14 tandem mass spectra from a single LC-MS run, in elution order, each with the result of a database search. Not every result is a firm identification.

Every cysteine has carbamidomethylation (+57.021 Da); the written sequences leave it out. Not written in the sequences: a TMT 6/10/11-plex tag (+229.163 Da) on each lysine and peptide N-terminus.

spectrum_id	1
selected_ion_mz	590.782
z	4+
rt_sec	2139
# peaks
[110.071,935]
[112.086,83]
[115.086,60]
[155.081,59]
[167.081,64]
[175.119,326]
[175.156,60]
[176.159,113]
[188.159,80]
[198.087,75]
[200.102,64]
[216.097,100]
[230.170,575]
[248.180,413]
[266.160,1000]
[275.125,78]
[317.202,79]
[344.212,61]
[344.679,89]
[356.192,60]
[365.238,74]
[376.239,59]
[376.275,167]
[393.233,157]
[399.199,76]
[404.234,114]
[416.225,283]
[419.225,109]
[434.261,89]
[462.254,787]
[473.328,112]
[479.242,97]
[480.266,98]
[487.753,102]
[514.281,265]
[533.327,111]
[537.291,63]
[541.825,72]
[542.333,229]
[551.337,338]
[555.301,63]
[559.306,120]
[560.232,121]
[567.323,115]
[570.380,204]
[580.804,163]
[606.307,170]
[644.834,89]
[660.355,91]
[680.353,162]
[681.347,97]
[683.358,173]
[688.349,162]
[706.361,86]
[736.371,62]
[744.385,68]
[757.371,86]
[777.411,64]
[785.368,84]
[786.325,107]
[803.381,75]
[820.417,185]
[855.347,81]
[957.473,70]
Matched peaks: 175.12 -> y1 +R, 416.23 -> y4 +PGS, 419.23 -> y7(2+) +HQR, 487.75 -> y8(2+) +H, 537.29 -> y9(2+) +V, 580.80 -> y10(2+) +S, 644.83 -> y11(2+) +Q, 680.35 -> y12(2+) +A, 744.39 -> y13(2+) +Q, 393.23 -> b1 +Y, 560.23 -> b2 +S[+79.9663], 786.33 -> b4 +PE, 399.20 -> y4-NH3, 200.10 -> y4-NH3(2+), 555.30 -> y5-NH3, 683.36 -> y6-NH3, 820.42 -> y7-NH3, 957.47 -> y8-NH3, 479.24 -> y8-NH3(2+), 462.25 -> b2-H3PO4, 559.31 -> b3-H3PO4, 688.35 -> b4-H3PO4, 855.35 -> b5-H2O, 365.24 -> a1, 155.08 -> int PG, 198.09 -> int SQ-H2O, 216.10 -> int SQ, 275.13 -> int HH, 110.07 -> imm(H), 112.09 -> imm(R-NH3), 230.17 -> tag ion
Peptide call: YS[+79.9663]PESQAQSVHHQRPGSR 99%
PTMs: phosphorylation on S2; Calculated mass: 2359.1022 Da; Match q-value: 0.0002

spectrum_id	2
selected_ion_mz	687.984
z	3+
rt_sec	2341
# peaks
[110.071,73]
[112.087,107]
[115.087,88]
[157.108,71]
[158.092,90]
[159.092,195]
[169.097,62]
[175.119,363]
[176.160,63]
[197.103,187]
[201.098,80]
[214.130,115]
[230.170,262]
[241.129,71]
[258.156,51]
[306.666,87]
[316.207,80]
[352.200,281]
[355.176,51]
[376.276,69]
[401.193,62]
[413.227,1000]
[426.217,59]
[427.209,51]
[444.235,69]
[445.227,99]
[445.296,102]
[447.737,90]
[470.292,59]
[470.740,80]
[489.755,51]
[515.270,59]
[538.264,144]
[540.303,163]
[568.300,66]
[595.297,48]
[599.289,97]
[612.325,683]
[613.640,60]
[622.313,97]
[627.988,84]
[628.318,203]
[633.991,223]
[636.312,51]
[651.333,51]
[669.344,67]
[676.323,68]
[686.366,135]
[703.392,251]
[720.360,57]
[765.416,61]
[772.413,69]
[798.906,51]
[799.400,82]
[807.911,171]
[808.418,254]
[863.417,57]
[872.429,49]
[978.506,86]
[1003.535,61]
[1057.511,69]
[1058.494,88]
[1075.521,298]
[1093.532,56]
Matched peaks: 175.12 -> y1 +R, 676.32 -> y5, 445.23 -> y7(2+) +GR, 703.39 -> b4, 352.20 -> b4(2+), 157.11 -> y1-H2O, 158.09 -> y1-NH3, 258.16 -> y2-CH4SO, 444.24 -> y3-CH4SO, 515.27 -> y4-CH4SO, 612.33 -> y5-CH4SO, 413.23 -> y7-CH4SO(2+), 470.29 -> b2-NH3, 686.37 -> b4-NH3, 772.41 -> b5-H3PO4, 1075.52 -> b8-H3PO4, 538.26 -> b8-H3PO4(2+), 355.18 -> int PAW, 112.09 -> imm(R-NH3), 159.09 -> imm(W), 230.17 -> tag ion
Peptide call: TRTDS[+79.9663]TSDGRPAWM[+15.9949]R 55%; TRTDSTS[+79.9663]DGRPAWM[+15.9949]R 20%; TRTDST[+79.9663]SDGRPAWM[+15.9949]R 15%

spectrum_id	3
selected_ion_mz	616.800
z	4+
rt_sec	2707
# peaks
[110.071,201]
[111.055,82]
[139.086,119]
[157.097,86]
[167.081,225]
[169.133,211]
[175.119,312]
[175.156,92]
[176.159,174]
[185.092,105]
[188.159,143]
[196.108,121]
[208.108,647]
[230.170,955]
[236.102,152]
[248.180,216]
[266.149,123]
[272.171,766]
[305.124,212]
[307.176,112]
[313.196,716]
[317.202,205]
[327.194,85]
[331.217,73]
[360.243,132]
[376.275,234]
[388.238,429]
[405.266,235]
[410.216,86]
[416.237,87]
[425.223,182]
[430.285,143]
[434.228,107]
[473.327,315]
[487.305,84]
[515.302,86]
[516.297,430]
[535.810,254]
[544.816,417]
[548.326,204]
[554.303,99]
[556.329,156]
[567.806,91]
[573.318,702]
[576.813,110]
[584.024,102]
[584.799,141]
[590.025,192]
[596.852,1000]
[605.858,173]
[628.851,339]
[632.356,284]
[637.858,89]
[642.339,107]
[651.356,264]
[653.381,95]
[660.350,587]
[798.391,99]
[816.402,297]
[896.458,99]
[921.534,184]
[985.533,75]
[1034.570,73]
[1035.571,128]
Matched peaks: 175.12 -> y1 +R, 272.17 -> y2 +P, 266.15 -> y4(3+) +KS[+79.9663], 317.20 -> b1 +S, 388.24 -> b2 +A, 516.30 -> b3 +Q, 573.32 -> b4 +G, 660.35 -> b5 +S, 628.85 -> y9-H3PO4(2+), 642.34 -> b5-H2O, 816.40 -> b7-H3PO4, 360.24 -> a2, 632.36 -> a5, 230.17 -> tag ion
Peptide call: SAQGSSS[+79.9663]PVPSM[+15.9949]VQKS[+79.9663]PR 75%; SAQGSSS[+79.9663]PVPS[+79.9663]M[+15.9949]VQKSPR 10%; SAQGSS[+79.9663]SPVPSM[+15.9949]VQKS[+79.9663]PR 10%

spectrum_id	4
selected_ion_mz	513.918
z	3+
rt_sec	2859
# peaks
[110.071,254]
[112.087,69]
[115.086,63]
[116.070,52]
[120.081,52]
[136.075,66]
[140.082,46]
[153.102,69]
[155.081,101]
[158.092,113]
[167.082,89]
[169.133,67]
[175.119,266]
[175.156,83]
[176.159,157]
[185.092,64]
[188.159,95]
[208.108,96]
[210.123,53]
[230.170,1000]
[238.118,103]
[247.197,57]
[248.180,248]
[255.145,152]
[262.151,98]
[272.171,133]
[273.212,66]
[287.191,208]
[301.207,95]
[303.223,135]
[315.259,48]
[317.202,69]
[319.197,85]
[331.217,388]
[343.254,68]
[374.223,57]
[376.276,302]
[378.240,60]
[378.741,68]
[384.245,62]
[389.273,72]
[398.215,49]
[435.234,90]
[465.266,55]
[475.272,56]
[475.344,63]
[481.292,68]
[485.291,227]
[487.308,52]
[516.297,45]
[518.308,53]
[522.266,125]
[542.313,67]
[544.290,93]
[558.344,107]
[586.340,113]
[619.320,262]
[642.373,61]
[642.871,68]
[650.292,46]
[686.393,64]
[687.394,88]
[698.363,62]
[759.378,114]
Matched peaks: 175.12 -> y1 +R, 272.17 -> y2 +P, 435.23 -> y3 +Y, 522.27 -> y4 +S, 619.32 -> y5 +P, 331.22 -> b1 +T, 485.29 -> b3 +PG, 586.34 -> b4 +T, 158.09 -> y1-NH3, 255.15 -> y2-NH3, 759.38 -> y7-H3PO4, 303.22 -> a1, 558.34 -> a4, 112.09 -> imm(R-NH3), 136.08 -> imm(Y), 230.17 -> tag ion
Peptide call: TPGTPGT[+79.9663]PSYPR 98%
PTMs: phosphorylation on T7; Calculated mass: 1538.7333 Da; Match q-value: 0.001

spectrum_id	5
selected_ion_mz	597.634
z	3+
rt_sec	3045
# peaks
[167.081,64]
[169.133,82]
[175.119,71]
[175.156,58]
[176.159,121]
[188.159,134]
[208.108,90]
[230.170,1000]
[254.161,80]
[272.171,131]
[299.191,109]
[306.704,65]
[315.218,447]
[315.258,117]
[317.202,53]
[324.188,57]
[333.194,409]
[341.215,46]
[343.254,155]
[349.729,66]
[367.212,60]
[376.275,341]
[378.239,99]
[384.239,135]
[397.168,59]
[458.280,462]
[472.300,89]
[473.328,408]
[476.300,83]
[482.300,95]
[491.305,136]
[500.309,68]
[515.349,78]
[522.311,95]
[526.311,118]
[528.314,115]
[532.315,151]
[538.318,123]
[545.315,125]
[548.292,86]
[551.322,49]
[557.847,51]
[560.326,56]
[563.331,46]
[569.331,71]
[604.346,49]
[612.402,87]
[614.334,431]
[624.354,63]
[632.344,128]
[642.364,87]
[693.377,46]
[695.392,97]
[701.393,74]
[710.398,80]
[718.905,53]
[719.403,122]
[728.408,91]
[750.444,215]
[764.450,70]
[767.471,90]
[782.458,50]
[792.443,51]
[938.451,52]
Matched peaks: 376.28 -> y1 +K, 315.22 -> y3(2+) +PR, 343.25 -> b1 +L, 458.28 -> b2 +D, 545.32 -> b3 +S, 515.35 -> y2-NH3, 612.40 -> y3-NH3, 306.70 -> y3-NH3(2+), 349.73 -> y4-H3PO4(2+), 491.31 -> y7-H3PO4(2+), 614.33 -> b4-H3PO4, 315.26 -> a1, 230.17 -> tag ion
Peptide call: LDSS[+79.9663]PVSS[+79.9663]PRK 65%; LDSSPVS[+79.9663]S[+79.9663]PRK 30%

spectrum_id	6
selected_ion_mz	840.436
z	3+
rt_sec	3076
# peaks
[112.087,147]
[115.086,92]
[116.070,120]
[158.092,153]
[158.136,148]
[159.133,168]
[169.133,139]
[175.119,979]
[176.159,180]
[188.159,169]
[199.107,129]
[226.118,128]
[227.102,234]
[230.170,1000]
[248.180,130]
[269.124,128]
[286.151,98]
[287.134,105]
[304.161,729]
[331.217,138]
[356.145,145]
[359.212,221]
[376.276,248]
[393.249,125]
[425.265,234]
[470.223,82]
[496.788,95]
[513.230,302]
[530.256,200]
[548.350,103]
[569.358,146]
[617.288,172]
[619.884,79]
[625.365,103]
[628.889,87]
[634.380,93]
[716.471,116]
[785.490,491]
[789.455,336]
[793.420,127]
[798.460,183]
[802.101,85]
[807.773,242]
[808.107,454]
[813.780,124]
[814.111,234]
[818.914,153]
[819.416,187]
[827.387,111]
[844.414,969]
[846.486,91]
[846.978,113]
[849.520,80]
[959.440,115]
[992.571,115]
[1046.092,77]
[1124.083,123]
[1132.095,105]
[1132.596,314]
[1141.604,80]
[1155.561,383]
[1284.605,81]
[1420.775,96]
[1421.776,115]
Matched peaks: 175.12 -> y1 +R, 304.16 -> y2 +E, 530.26 -> y4 +PE, 617.29 -> y5 +S, 844.41 -> y7 +NL, 959.44 -> y8 +D, 1155.56 -> y10 +PV, 1284.61 -> y11 +E, 818.91 -> y14(2+) +PVR, 359.21 -> b1 +E, 716.47 -> b2 +K, 158.09 -> y1-NH3, 286.15 -> y2-H2O, 287.13 -> y2-NH3, 513.23 -> y4-NH3, 827.39 -> y7-NH3, 785.49 -> b3-H3PO4, 393.25 -> b3-H3PO4(2+), 569.36 -> b6-H3PO4(2+), 789.46 -> b10-H3PO4(2+), 331.22 -> a1, 807.77 -> prec-H3PO4(3+), 199.11 -> int EP-CO, 227.10 -> int EP, 356.15 -> int PEE, 112.09 -> imm(R-NH3), 230.17 -> tag ion, 808.11 -> prec-H3PO4(3+) iso1, 819.42 -> y14(2+) iso1
Peptide call: EKS[+79.9663]PVREPVDNLSPEER 99%
PTMs: phosphorylation on S3; Calculated mass: 2518.2834 Da; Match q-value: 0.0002

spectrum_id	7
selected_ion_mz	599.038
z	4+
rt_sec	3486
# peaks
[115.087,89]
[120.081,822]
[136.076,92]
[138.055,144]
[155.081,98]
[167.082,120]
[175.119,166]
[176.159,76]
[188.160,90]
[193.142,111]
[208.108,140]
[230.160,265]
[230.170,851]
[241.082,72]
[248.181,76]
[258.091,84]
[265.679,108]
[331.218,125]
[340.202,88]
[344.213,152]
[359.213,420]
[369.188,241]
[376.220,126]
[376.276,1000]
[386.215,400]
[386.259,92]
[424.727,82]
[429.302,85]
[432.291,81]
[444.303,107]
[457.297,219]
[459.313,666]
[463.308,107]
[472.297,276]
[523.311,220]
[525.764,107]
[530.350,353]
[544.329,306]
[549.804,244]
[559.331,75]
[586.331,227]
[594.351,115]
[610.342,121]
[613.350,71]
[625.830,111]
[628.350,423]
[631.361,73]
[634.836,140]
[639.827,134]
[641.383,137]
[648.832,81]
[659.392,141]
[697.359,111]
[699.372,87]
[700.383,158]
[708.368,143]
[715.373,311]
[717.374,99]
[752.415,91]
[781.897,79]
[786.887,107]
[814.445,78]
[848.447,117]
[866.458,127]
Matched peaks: 376.28 -> y1 +K, 523.31 -> y2 +M[+15.9949], 594.35 -> y3 +A, 359.21 -> b1 +E, 472.30 -> b2 +I, 559.33 -> b3 +S, 525.76 -> b7(2+), 459.31 -> y2-CH4SO, 530.35 -> y3-CH4SO, 659.39 -> y4-CH4SO, 628.35 -> b4-H3PO4, 648.83 -> b10-H3PO4(2+), 786.89 -> b12-H3PO4(2+), 331.22 -> a1, 444.30 -> a2, 120.08 -> imm(F), 230.17 -> tag ion
Peptide call: EISS[+79.9663]PARPCSFEEAM[+15.9949]K 95%
PTMs: phosphorylation on S4 and oxidation on M15; Calculated mass: 2392.1210 Da

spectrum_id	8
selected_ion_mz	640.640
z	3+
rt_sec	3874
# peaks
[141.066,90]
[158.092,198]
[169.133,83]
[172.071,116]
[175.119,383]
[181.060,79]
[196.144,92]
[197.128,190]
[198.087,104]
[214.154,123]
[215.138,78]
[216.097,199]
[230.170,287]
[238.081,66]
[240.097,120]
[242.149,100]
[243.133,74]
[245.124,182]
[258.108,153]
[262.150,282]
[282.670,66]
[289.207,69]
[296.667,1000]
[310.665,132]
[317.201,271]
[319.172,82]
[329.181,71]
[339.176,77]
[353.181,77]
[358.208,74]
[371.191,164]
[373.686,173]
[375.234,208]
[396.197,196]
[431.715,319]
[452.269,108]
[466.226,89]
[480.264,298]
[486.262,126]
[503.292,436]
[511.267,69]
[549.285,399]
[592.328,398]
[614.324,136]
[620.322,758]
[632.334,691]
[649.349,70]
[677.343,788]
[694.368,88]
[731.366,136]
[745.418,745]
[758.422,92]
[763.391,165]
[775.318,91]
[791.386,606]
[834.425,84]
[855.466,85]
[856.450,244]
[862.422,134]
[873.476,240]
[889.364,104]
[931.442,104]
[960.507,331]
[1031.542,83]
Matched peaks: 175.12 -> y1 +R, 262.15 -> y2 +S, 375.23 -> y3 +L, 503.29 -> y4 +Q, 632.33 -> y5 +E, 745.42 -> y6 +L, 873.48 -> y7 +Q, 960.51 -> y8 +S, 1031.54 -> y9 +A, 317.20 -> b1 +S, 480.26 -> b2 +Y, 775.32 -> b5 +S[+79.9663]AG, 889.36 -> b6 +N, 158.09 -> y1-NH3, 245.12 -> y2-NH3, 358.21 -> y3-NH3, 486.26 -> y4-NH3, 614.32 -> y5-H2O, 855.47 -> y7-H2O, 856.45 -> y7-NH3, 549.29 -> b3-H3PO4, 620.32 -> b4-H3PO4, 677.34 -> b5-H3PO4, 791.39 -> b6-H3PO4, 862.42 -> b7-H3PO4, 289.21 -> a1, 452.27 -> a2, 172.07 -> int GN, 198.09 -> int SQ-H2O, 214.15 -> int QL-CO, 215.14 -> int LE-CO, 216.10 -> int SQ, 240.10 -> int EQ-H2O, 242.15 -> int QL, 243.13 -> int LE, 258.11 -> int EQ, 329.18 -> int SQL, 353.18 -> int QLE-H2O, 371.19 -> int QLE, 230.17 -> tag ion
Peptide call: SYS[+79.9663]AGNASQLEQLSR 99%
PTMs: phosphorylation on S3; Calculated mass: 1918.8989 Da; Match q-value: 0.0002

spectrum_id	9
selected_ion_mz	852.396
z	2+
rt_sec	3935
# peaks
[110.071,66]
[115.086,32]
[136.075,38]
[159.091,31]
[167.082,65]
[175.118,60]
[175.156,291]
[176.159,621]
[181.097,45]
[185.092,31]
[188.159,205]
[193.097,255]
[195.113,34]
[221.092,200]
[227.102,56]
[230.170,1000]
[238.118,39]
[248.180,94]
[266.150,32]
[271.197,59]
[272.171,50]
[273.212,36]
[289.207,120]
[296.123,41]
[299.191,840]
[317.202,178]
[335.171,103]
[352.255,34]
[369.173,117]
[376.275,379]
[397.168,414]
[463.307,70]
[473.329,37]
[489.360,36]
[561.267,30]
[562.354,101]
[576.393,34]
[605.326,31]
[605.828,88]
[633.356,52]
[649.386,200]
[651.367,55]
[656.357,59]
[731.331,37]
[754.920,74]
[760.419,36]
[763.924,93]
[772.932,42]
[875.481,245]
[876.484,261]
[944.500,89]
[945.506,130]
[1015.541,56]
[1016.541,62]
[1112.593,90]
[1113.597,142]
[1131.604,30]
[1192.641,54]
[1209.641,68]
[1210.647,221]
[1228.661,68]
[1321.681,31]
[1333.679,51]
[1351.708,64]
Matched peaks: 376.28 -> y1 +K, 562.35 -> y2 +W, 649.39 -> y3 +S, 875.48 -> y5 +PE, 397.17 -> b1 +S[+79.9663], 760.42 -> y4-H2O, 944.50 -> y6-H3PO4, 1015.54 -> y7-H3PO4, 1112.59 -> y8-H3PO4, 1209.64 -> y9-H3PO4, 605.33 -> y9-H3PO4(2+), 731.33 -> b5-H3PO4, 369.17 -> a1, 266.15 -> int PPA, 159.09 -> imm(W), 230.17 -> tag ion, 876.48 -> y5 iso1, 1016.54 -> y7-H3PO4 iso1
Peptide call: S[+79.9663]PPAS[+79.9663]PESWK 99%
PTMs: phosphorylation on S1 and phosphorylation on S5; Calculated mass: 1702.7775 Da; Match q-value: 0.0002

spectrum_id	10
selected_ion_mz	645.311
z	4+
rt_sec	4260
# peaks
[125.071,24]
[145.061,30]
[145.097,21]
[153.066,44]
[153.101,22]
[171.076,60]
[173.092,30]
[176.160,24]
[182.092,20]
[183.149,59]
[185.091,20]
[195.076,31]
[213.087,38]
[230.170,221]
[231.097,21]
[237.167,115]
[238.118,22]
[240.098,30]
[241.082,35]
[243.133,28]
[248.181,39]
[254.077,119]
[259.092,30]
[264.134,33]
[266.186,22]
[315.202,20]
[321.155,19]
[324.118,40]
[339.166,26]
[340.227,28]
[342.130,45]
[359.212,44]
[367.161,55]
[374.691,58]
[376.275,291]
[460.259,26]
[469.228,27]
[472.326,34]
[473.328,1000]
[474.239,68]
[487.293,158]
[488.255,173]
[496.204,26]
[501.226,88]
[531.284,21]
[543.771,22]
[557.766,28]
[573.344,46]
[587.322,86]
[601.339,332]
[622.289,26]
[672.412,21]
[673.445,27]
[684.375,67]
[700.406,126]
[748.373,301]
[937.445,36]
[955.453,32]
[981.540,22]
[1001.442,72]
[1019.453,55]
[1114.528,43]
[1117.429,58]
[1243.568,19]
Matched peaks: 376.28 -> y1 +K, 473.33 -> y2 +P, 237.17 -> y2(2+), 673.45 -> y4 +SI, 359.21 -> b1 +E, 488.26 -> b2 +E, 601.34 -> b3 +L, 748.37 -> b4 +M[+15.9949], 1117.43 -> b7 +S[+79.9663]SD, 684.38 -> b4-CH4SO, 1019.45 -> b7-H3PO4, 460.26 -> a2, 573.34 -> a3, 145.06 -> int GS, 145.10 -> int TA-CO, 173.09 -> int TA, 213.09 -> int ET-H2O, 231.10 -> int ET, 241.08 -> int EE-H2O, 243.13 -> int EL, 259.09 -> int EE, 230.17 -> tag ion
Peptide call: EELM[+15.9949]S[+79.9663]SDLEETAGSTSIPK 40%; EELM[+15.9949]SS[+79.9663]DLEETAGSTSIPK 40%

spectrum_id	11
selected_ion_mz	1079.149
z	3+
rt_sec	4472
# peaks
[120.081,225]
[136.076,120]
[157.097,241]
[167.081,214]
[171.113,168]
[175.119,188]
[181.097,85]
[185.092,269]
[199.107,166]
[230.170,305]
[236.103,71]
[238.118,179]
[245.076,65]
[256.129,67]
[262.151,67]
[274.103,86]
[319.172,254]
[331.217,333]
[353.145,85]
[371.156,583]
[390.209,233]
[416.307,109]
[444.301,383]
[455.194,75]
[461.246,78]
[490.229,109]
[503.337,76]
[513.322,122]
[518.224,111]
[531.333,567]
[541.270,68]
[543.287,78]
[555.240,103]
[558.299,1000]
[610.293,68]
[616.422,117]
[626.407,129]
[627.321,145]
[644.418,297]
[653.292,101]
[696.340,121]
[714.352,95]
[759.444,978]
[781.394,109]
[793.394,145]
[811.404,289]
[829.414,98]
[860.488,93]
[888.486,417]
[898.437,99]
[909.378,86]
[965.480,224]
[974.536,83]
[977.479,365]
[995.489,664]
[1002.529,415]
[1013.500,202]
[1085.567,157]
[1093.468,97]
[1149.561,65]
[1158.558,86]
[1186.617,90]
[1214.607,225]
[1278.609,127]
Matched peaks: 175.12 -> y1 +R, 262.15 -> y2 +S, 319.17 -> y3 +G, 390.21 -> y4 +A, 461.25 -> y5 +A, 558.30 -> y6 +P, 909.38 -> y9 +PSS[+79.9663], 455.19 -> y9(2+), 1093.47 -> y11 +PS, 331.22 -> b1 +T, 444.30 -> b2 +I, 531.33 -> b3 +S, 644.42 -> b4 +I, 759.44 -> b5 +D, 888.49 -> b6 +E, 1002.53 -> b7 +N, 1149.56 -> b8 +M[+15.9949], 1278.61 -> b9 +E, 541.27 -> y6-NH3, 627.32 -> y7-H3PO4, 714.35 -> y8-H3PO4, 811.40 -> y9-H3PO4, 898.44 -> y10-H3PO4, 995.49 -> y11-H3PO4, 1158.56 -> y12-H3PO4, 513.32 -> b3-H2O, 626.41 -> b4-H2O, 1085.57 -> b8-CH4SO, 1214.61 -> b9-CH4SO, 416.31 -> a2, 503.34 -> a3, 616.42 -> a4, 860.49 -> a6, 974.54 -> a7, 157.10 -> int PS-CO, 167.08 -> int PS-H2O, 171.11 -> int PT-CO, 181.10 -> int PT-H2O, 185.09 -> int PS, 199.11 -> int PT, 238.12 -> int PTG-H2O, 245.08 -> int DE, 256.13 -> int PTG, 274.10 -> int TGD, 371.16 -> int PTGD, 518.22 -> int PTGDF, 555.24 -> int PSPTGD, 120.08 -> imm(F), 136.08 -> imm(Y), 230.17 -> tag ion
Peptide call: TISIDENM[+15.9949]EPSPTGDFYPSPSS[+79.9663]PAAGSR 95%
PTMs: oxidation on M8 and phosphorylation on S22; Calculated mass: 3234.4267 Da

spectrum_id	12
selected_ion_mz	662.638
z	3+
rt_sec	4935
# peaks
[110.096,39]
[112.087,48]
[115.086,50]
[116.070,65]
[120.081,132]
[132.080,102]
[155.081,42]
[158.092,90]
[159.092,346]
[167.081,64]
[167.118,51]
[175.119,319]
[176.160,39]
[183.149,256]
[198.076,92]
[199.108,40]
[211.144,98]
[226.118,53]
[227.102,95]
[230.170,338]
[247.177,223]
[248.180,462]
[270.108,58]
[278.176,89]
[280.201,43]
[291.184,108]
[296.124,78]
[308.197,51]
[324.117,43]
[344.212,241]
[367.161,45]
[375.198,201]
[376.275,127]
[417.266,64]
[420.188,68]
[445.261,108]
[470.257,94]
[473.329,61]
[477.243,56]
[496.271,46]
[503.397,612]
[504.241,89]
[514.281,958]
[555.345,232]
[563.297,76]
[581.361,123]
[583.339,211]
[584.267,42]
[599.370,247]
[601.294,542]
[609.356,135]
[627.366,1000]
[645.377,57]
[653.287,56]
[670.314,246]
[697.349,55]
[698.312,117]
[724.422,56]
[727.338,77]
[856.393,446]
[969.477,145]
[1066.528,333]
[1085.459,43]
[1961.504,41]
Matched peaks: 175.12 -> y1 +R, 375.20 -> y3 +AE, 504.24 -> y4 +E, 601.29 -> y5 +P, 344.21 -> b1 +N, 445.26 -> b2 +T, 158.09 -> y1-NH3, 670.31 -> y6-H3PO4, 856.39 -> y7-H3PO4, 969.48 -> y8-H3PO4, 1066.53 -> y9-H3PO4, 514.28 -> b3-H3PO4, 627.37 -> b4-H3PO4, 724.42 -> b5-H3PO4, 417.27 -> a2, 584.27 -> a3, 183.15 -> int LP-CO, 199.11 -> int PE-CO, 211.14 -> int LP, 227.10 -> int PE, 308.20 -> int LPP, 112.09 -> imm(R-NH3), 159.09 -> imm(W), 230.17 -> tag ion
Peptide call: NTS[+79.9663]LPPLWS[+79.9663]PEAER 98%
PTMs: phosphorylation on S3 and phosphorylation on S9; Calculated mass: 1984.8900 Da

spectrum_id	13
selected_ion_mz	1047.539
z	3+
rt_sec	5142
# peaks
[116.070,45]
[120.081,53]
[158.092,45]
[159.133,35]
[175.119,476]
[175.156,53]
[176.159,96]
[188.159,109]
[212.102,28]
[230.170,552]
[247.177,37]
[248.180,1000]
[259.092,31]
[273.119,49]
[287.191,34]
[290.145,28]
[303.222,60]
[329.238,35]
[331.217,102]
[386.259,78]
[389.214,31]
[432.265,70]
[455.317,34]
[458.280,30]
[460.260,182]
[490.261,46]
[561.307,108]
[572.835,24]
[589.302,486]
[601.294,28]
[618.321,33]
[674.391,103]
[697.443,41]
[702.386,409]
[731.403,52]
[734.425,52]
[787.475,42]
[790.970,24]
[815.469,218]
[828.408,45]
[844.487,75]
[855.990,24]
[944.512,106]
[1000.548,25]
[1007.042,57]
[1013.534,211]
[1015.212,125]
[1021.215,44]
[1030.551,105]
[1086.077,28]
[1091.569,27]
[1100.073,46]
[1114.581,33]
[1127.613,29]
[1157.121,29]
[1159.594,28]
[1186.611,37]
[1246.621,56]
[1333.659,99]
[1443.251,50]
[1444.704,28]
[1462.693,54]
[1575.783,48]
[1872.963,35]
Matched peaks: 175.12 -> y1 +R, 290.15 -> y2 +D, 389.21 -> y3 +V, 490.26 -> y4 +T, 618.32 -> y5 +Q, 731.40 -> y6 +I, 844.49 -> y7 +I, 1030.55 -> y9 +GE, 1159.59 -> y10 +E, 1246.62 -> y11 +S, 1333.66 -> y12 +S, 1462.69 -> y13 +E, 1575.78 -> y14 +L, 331.22 -> b1 +T, 460.26 -> b2 +E, 589.30 -> b3 +E, 702.39 -> b4 +L, 815.47 -> b5 +I, 944.51 -> b6 +E, 158.09 -> y1-NH3, 273.12 -> y2-NH3, 601.29 -> y5-NH3, 1114.58 -> y18-H3PO4(2+), 1013.53 -> b7-H3PO4, 734.43 -> b9-H3PO4(2+), 790.97 -> b10-H3PO4(2+), 1007.04 -> b14-H3PO4(2+), 1100.07 -> b16-H3PO4(2+), 303.22 -> a1, 432.27 -> a2, 561.31 -> a3, 674.39 -> a4, 787.48 -> a5, 259.09 -> int EE, 455.32 -> int PK, 697.44 -> int PKLE, 230.17 -> tag ion
Peptide call: TEELIES[+79.9663]PKLESSEGEIIQTVDR 99%
PTMs: phosphorylation on S7; Calculated mass: 3139.5943 Da; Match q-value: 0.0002

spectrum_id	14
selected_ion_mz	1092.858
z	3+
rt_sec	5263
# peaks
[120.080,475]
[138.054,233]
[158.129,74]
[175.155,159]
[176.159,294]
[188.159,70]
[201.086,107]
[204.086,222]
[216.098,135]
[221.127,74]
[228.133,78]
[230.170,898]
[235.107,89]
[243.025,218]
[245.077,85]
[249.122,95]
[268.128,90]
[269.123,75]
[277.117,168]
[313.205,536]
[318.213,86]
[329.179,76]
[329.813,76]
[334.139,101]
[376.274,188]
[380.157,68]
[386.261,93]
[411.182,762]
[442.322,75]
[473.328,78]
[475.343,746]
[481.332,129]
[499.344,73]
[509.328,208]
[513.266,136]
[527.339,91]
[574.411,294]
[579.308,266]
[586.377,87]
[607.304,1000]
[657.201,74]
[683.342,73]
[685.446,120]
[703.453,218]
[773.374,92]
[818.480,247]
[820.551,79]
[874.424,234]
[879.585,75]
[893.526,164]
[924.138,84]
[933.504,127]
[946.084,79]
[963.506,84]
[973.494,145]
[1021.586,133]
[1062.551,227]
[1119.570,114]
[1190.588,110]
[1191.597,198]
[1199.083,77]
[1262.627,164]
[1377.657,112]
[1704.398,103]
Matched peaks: 475.34 -> y2 +KV, 574.41 -> y3 +V, 703.45 -> y4 +E, 818.48 -> y5 +D, 933.50 -> y6 +D, 1062.55 -> y7 +E, 1191.60 -> y8 +E, 1262.63 -> y9 +A, 1377.66 -> y10 +D, 411.18 -> b1 +T[+79.9663], 607.30 -> b3 +PV, 1119.57 -> b8, 1190.59 -> b9 +A, 685.45 -> y4-H2O, 509.33 -> b3-H3PO4, 773.37 -> b5-H2O, 874.42 -> b6-H2O, 893.53 -> b7-H3PO4, 973.49 -> b7-H2O, 1021.59 -> b8-H3PO4, 579.31 -> a3, 201.09 -> int AE, 216.10 -> int NT, 221.13 -> int TF-CO, 228.13 -> int VQ, 245.08 -> int ED, 249.12 -> int TF, 277.12 -> int FE, 329.18 -> int TVQ, 334.14 -> int FAD, 513.27 -> int PSTVQ, 586.38 -> int EVK, 120.08 -> imm(F), 230.17 -> tag ion
Peptide call: T[+79.9663]PVPSTVQANTFEFADAEEDDEVKV 99%
PTMs: phosphorylation on T1; Calculated mass: 3275.5528 Da; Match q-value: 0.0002

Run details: Organism: Homo sapiens. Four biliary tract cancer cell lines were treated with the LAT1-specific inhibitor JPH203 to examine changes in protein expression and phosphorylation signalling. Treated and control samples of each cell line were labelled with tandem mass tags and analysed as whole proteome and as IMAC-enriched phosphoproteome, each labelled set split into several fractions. Conditions of this sample: strain: KKU-100; material: biliary tract cancer cells; extract: IMAC phosphopeptide enrichment. Enzyme: trypsin. Which instrument? Q Exactive.